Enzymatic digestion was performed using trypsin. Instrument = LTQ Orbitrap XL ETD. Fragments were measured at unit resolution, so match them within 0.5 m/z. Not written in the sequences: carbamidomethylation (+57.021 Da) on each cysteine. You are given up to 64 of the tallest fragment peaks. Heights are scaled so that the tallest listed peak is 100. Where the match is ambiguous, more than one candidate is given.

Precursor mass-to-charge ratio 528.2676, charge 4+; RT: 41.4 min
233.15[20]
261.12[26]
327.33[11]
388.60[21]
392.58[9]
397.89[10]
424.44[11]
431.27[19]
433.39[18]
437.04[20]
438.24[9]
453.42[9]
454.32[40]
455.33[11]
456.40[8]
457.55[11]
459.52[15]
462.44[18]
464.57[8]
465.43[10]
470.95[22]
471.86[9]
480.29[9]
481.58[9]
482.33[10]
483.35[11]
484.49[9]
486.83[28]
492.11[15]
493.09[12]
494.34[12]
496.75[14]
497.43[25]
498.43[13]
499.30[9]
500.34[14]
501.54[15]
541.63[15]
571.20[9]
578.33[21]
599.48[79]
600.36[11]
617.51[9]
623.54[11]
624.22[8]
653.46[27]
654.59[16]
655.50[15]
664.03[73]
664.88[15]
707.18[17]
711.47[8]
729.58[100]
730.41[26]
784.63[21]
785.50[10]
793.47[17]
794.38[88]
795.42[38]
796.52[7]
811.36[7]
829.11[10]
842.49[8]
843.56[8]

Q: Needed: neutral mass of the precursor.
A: Mass (neutral) 2109.041 Da, computed as (m/z − 1.00728) × 4.

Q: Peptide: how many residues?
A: 19 residues in total.

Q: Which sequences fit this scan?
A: RSPIAQMEGGVHSLHSFEK
Match confidence: 0.98

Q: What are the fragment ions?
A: 327.33 b6++, 454.32 b4, 455.33 b4 iso1, 571.20 y10++, 599.48 y11++, 653.46 b6, 664.03 y12++, 729.58 y13++, 793.47 y14++, 829.11 y15++

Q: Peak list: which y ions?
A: y10, y11, y12, y13, y14 and y15.

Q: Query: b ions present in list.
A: b4 and b6.

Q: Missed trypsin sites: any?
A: 1: after R1.

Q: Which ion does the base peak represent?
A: It is y13++ at m/z 729.58: the last 13 residues (MEGGVHSLHSFEK), charge 2+.